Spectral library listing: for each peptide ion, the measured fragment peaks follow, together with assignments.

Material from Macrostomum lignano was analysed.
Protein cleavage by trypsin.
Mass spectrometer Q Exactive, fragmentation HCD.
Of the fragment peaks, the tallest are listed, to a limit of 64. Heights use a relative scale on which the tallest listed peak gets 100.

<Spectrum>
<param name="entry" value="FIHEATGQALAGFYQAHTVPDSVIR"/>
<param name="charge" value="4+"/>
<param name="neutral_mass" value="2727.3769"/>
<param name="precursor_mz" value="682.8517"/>
<mzs>101.071 110.072 120.081 129.066 129.102 136.076 143.118 147.113 155.081 157.134 159.077 159.092 169.133 175.119 177.102 181.097 183.149 185.129 186.087 187.108 197.129 201.123 205.098 209.103 209.481 211.144 215.139 233.164 235.144 239.114 267.108 271.177 276.134 283.144 292.128 313.121 320.135 387.200 398.219 411.201 439.197 442.716 443.217 456.225 474.304 478.238 503.276 512.280 527.263 598.298 622.322 686.384 693.362 699.345 756.366 773.393 785.454 795.409 830.924 884.426 886.503 955.463 1023.560 1094.596</mzs>
<intensities>19 43 100 10 25 63 8 6 7 24 5 13 9 25 8 7 8 15 12 6 6 8 7 7 66 6 8 8 7 11 6 6 9 8 16 10 7 18 18 7 8 7 7 7 41 11 8 6 15 17 6 49 7 9 6 11 16 20 16 21 23 29 20 12</intensities>
<ion>"immonium Q" "immonium H" "immonium F" "int(AG)" "" "immonium Y" "" "" "" "int(AL-CO)" "int(TG)" "" "int(VP-CO)" "y1" "int(GF-CO)" "" "" "int(AL)" "int(GQ)" "int(SV)" "int(VP)" "int(TV)" "int(GF)" "int(AH)" "" "" "" "a2" "" "int(HT)" "int(HE)" "y2-NH3" "int(AGF)" "" "int(YQ)" "" "" "" "b3" "" "int(FYQ)" "b8 2+" "b8 2+ isotope" "" "y4" "b9 2+" "y9-H2O 2+" "y9 2+" "b4" "b5" "" "y6" "y12 2+" "b6" "b7" "" "y7" "y14 2+" "y15 2+" "b8" "y8" "b9" "y9" "y10"</ion>
</Spectrum>
Chance of being right: 99%

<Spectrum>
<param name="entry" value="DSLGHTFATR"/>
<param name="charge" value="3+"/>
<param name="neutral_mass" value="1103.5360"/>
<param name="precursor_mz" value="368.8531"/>
<mzs>102.056 110.072 115.051 120.081 122.072 122.081 129.102 130.050 130.086 136.076 139.050 147.113 150.066 156.077 157.061 158.092 167.045 167.093 173.129 175.071 175.119 178.061 183.113 184.072 195.088 200.139 201.124 203.066 209.816 211.108 215.139 218.150 221.129 231.113 234.099 239.114 243.134 249.123 259.108 259.140 276.167 277.118 296.135 308.171 329.181 330.177 347.205 357.688 366.693 377.685 386.199 388.151 395.204 406.161 442.741 451.746 494.270 551.294 577.310 595.320 605.299 623.299 732.379 789.401</mzs>
<intensities>12 93 19 30 9 5 29 45 14 8 7 22 7 20 14 9 6 29 32 72 34 22 10 8 81 7 6 18 7 8 29 44 8 7 13 9 11 16 9 12 13 16 12 9 11 8 32 48 27 15 53 6 29 7 9 7 70 8 15 100 18 23 6 13</intensities>
<ion>"" "immonium H" "" "immonium F" "" "" "" "" "" "" "" "" "" "" "" "y1-NH3" "" "int(GH-CO)" "int(SL-CO)" "a2" "y1" "" "int(SL-H2O)" "" "int(GH)" "" "int(SL)" "b2" "" "" "" "" "int(TF-CO)" "int(TF-H2O)" "" "int(HT)" "" "int(TF)" "" "y2-NH3" "y2" "" "int(GHT)" "int(LGH)" "" "y3-NH3" "y3" "y6-H2O 2+" "y6 2+" "" "y7-H2O 2+" "" "y7 2+" "" "y8-H2O 2+" "y8 2+" "y4" "" "y5-H2O" "y5" "" "" "y6" "y7"</ion>
</Spectrum>
Chance of being right: 99%

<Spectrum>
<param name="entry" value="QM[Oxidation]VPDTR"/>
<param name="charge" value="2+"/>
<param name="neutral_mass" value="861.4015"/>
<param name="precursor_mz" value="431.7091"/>
<mzs>101.072 102.056 110.072 112.087 115.087 116.071 120.081 129.066 129.102 130.086 136.062 136.076 141.102 143.082 147.113 154.087 155.082 157.109 158.093 166.098 167.082 169.097 171.077 172.097 173.129 175.119 178.050 184.108 194.093 195.077 197.129 201.124 209.782 213.087 219.080 226.119 232.141 244.166 244.627 246.156 253.006 258.091 259.075 259.140 266.150 271.016 276.101 276.167 292.998 310.964 330.147 357.159 390.703 391.193 396.049 406.204 422.703 422.740 488.247 505.241 557.305 569.240 587.316 618.357</mzs>
<intensities>10 11 21 7 9 4 4 4 46 8 6 6 4 4 10 4 5 4 8 5 14 4 12 4 12 35 4 4 9 23 5 6 13 4 9 4 5 4 12 4 4 7 39 4 4 5 5 100 10 44 4 5 7 5 4 4 6 7 36 7 4 8 18 10</intensities>
<ion>"a1" "" "" "immonium R-NH3" "" "" "" "" "" "" "" "" "" "" "" "" "" "y1-H2O" "y1-NH3" "" "" "" "" "" "" "y1" "" "" "" "" "int(VP)" "" "" "int(PD)" "" "" "" "" "y4 2+" "" "" "b2-H2O" "b2-NH3" "y2-NH3" "" "" "b2" "y2" "" "" "" "b3-H2O" "" "y3" "" "" "precursor-H2O 2+" "" "y4" "" "" "b5-H2O" "y5" ""</ion>
</Spectrum>
Chance of being right: 99%

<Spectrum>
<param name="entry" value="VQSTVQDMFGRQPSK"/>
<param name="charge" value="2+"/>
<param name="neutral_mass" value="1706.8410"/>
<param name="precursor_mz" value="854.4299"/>
<mzs>101.072 110.072 117.103 120.081 129.102 130.086 136.076 143.118 147.113 152.071 169.097 171.076 173.128 175.119 183.112 185.092 194.081 198.087 199.071 200.140 201.123 211.108 215.139 216.098 216.135 228.135 229.118 234.145 244.092 270.145 282.182 297.155 298.139 299.134 313.186 315.167 331.198 343.159 371.192 380.193 381.175 391.232 398.203 416.214 441.272 442.229 479.260 564.336 564.839 597.793 672.378 697.349 740.863 751.211 758.370 804.891 819.447 950.487 1065.506 1176.540 1193.573 1292.638 1349.657 1480.710</mzs>
<intensities>14 9 52 11 32 8 8 4 18 6 5 9 10 10 5 5 13 6 7 9 7 43 6 11 5 100 5 13 6 17 7 11 4 9 5 22 42 5 5 15 7 11 33 9 6 9 5 5 6 4 26 5 11 7 5 5 18 26 14 5 20 8 6 10</intensities>
<ion>"immonium Q" "" "" "immonium F" "y1-H2O" "y1-NH3" "" "" "y1" "" "" "" "int(TV-CO)" "" "int(TV-H2O)" "int(PS)" "" "int(QS-H2O)" "" "a2" "int(TV)" "b2-NH3" "" "int(QS)" "y2-H2O" "b2" "" "y2" "int(QD)" "" "" "b3-H2O" "b3-NH3" "" "y3-H2O" "b3" "y3" "int(VQD)" "" "" "" "" "b4-H2O" "b4" "" "y4-NH3" "" "" "" "" "y6" "y12 2+" "y13 2+" "" "b7" "y14 2+" "y7" "y8" "y9" "y10-NH3" "y10" "y11" "" "y13"</ion>
</Spectrum>
Chance of being right: 99%